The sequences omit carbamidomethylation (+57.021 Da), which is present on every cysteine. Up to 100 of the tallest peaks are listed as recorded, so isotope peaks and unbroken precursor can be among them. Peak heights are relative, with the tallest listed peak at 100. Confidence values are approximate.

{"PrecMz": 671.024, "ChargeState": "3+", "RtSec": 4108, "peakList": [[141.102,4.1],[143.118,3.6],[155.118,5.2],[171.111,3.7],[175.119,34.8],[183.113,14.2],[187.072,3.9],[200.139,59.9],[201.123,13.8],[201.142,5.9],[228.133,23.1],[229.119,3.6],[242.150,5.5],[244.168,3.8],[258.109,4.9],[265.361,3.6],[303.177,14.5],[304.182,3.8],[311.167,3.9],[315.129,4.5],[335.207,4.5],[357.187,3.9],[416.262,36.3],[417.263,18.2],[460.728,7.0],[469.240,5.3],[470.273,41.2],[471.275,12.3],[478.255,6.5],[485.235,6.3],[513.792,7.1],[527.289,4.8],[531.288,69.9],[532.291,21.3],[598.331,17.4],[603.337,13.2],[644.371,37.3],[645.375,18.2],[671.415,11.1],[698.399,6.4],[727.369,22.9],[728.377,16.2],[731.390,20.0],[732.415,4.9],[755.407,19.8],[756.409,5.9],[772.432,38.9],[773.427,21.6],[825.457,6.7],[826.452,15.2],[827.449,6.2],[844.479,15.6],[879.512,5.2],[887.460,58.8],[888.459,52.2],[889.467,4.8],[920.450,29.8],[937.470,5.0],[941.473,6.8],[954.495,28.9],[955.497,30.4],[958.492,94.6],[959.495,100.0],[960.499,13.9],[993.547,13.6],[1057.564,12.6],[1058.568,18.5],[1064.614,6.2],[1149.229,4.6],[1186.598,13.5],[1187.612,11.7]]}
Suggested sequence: NLK(gg)GGLQEVADQLDLQR
Estimated confidence: 99%
Monoisotopic mass: 2010.0494 Da
Intensity explained: 74%
Bonds covered: 13 of 16
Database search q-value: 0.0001
Taxon: Mus musculus
Observed mass: 2010.050 Da
Fragment ions:
175.119,y1
303.177,y2
416.262,y3
531.288,y4
644.371,y5
772.432,y6
887.460,y7
958.492,y8
1057.564,y9
1186.598,y10
228.133,b2
470.273,b3
527.289,b4
825.457,b7
954.495,b8
755.407,y6-NH3
941.473,y8-NH3
937.470,b8-NH3
469.240,b8-NH3²⁺
200.139,a2
143.118,GL-CO internal
171.111,GL internal
187.072,AD internal
201.123,EV-CO internal
229.119,EV internal
242.150,LQ internal
258.109,QE internal
315.129,ADQ internal
357.187,K(gg)GG internal
201.142,a2+i
304.182,y2+i
417.263,y3+i
471.275,b3+i
532.291,y4+i
645.375,y5+i
756.409,y6-NH3+i
888.459,y7+i
889.467,y7+2i
955.497,b8+i
959.495,y8+i
960.499,y8+2i

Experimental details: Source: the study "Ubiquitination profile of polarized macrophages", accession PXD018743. The sample comes from Mus musculus. Recorded for this sample: material: macrophages; treatment: interleukin-4; extract: K-ε-GG ubiquitin remnant peptide enrichment. Proteolysis was carried out with trypsin. Mass spectrometer: Q Exactive. Fragmentation method: HCD.